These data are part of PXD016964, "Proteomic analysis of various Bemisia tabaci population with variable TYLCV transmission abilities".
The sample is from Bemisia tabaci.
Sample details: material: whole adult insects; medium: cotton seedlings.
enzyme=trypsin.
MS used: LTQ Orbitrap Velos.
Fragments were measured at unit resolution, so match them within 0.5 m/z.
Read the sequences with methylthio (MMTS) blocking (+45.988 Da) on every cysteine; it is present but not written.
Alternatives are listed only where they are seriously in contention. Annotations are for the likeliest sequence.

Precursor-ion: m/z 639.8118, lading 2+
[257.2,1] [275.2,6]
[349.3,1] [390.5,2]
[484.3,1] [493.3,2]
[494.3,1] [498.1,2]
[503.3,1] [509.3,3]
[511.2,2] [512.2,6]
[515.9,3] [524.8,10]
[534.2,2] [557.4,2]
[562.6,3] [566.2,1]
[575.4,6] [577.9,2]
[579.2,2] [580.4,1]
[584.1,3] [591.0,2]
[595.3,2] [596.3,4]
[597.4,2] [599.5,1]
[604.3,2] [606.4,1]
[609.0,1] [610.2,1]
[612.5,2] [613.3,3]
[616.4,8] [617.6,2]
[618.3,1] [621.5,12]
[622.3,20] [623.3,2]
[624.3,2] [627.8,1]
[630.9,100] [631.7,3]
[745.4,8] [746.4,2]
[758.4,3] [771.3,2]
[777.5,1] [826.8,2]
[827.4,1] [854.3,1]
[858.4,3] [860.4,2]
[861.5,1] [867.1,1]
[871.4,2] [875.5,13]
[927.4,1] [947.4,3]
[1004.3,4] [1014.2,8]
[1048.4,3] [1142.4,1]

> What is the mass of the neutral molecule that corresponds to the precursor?
1277.609 Da [(m/z − 1.00728) × 2].

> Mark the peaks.
275.2 y2; 524.8 y9^2; 575.4 y10^2; 613.3 y5-18; 630.9 p-18^2; 745.4 y6; 746.4 y6 13C; 860.4 y7; 861.5 y7 13C; 947.4 y8; 1004.3 b9; 1048.4 y9

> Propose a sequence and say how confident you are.
1) ETTSDNQIDKK [99%]

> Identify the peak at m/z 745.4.
At m/z 745.4: y6, corresponding to the last 6 residues (NQIDKK), charge 1+.

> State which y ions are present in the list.
y2, y6, y7, y8, y9 and y10.